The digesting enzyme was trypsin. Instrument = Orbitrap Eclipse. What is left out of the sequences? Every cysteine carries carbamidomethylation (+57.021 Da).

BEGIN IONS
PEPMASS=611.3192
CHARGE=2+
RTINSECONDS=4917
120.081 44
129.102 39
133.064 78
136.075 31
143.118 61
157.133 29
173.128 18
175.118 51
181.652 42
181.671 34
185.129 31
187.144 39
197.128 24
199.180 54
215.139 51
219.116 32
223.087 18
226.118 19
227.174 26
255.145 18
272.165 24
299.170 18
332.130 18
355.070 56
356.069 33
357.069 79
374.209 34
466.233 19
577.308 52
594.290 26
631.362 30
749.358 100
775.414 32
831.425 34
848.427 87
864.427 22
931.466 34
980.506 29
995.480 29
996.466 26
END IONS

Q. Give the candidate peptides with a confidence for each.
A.
- LLM[Oxidation]VGDAFSPR 0.99

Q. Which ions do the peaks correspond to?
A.
m/z 175.118: y1
m/z 577.308: y5
m/z 749.358: y7
m/z 848.427: y8
m/z 227.174: b2
m/z 374.209: b3
m/z 255.145: y2-NH3
m/z 931.466: y9-CH4SO
m/z 199.180: a2
m/z 120.081: imm F

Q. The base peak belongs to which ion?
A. For m/z 749.358, the assignment is y7: the last 7 residues (GDAFSPR), charge 1+.

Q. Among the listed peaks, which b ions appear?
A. b2 and b3.